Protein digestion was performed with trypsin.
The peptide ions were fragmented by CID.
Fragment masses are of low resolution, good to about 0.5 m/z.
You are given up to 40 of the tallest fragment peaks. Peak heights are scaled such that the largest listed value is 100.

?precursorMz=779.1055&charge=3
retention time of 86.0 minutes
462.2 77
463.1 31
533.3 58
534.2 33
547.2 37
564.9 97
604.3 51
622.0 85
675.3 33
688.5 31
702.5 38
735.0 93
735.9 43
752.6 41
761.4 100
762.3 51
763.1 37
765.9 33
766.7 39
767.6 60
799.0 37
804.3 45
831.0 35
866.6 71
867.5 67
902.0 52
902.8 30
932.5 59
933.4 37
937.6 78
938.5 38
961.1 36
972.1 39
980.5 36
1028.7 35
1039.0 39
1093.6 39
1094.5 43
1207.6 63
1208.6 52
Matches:
1) ITLSPVQQLLNPVQEAAASISR (99%)
Formula: C102H175N29O33; Theoretical neutral mass: 2334.2907 Da; Precursor error: +1.7 ppm; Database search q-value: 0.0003; Residues whose order the peaks leave open: I1-S4, P5-Q7, P12-V13, S19-R22
Fragment ions: 462.2 (y4) | 463.1 (y4 isotope) | 533.3 (y5) | 564.9 (y11++) | 604.3 (y6) | 622.0 (y12++) | 675.3 (y7) | 702.5 (b13++) | 735.0 (y14++) | 766.7 (b14++) | 799.0 (y15++) | 804.3 (y8) | 831.0 (b15++) | 866.6 (b16++) | 902.0 (b17++) | 932.5 (y9) | 933.4 (y9 isotope) | 937.6 (b18++) | 961.1 (y18++) | 980.5 (b9) | 1093.6 (b10) | 1207.6 (b11) | 1208.6 (b11 isotope)